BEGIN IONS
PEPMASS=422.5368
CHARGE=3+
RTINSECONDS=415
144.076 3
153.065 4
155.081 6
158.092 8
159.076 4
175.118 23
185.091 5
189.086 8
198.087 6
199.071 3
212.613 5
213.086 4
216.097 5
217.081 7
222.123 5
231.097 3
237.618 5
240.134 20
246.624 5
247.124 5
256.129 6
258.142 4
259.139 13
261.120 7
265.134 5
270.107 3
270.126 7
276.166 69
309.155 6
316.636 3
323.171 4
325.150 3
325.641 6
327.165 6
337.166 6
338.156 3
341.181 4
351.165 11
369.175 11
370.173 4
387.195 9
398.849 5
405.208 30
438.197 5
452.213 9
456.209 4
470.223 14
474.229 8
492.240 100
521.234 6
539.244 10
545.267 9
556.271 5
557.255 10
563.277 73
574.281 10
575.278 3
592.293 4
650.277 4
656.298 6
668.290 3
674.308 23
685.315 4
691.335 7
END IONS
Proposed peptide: EKETSQASETR
Confidence: 99%
Modifications: none
Precursor error: -0.8 ppm
Intensity explained: 73%
Bond coverage: 7 of 10
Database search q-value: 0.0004
Measured neutral mass: 1264.589 Da
Order not shown by the fragments: E1-K2, E3-S5
Labelled peaks: 492.240 [y4] | 563.277 [y5] | 276.166 [y2] | 405.208 [y3] | 674.308 [y6-NH3] | 175.118 [y1] | 240.134 [b2-H2O] | 470.223 [b4-H2O] | 259.139 [y2-NH3] | 369.175 [b3-H2O] | 557.255 [b5-H2O] | 545.267 [y5-H2O] | 387.195 [y3-H2O] | 158.092 [y1-NH3] | 474.229 [y4-H2O] | 189.086 [internal-TS] | 217.081 [internal-SE] | 691.335 [y6] | 198.087 [internal-SQ-H2O] | 337.166 [y6-H2O²⁺] | 216.097 [internal-SQ] | 237.618 [y4-H2O²⁺] | 246.624 [y4²⁺] | 185.091 [b3-H2O²⁺] | 213.086 [internal-ET-H2O] | 685.315 [b6-H2O] | 258.142 [b2] | 159.076 [internal-AS] | 199.071 [internal-SE-H2O] | 231.097 [internal-ET]

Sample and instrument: Organisms in this study: Homo sapiens and Doryteuthis pealeii. For digestion, trypsin was used. MS instrument: Orbitrap Exploris 480 | fragmentation: HCD.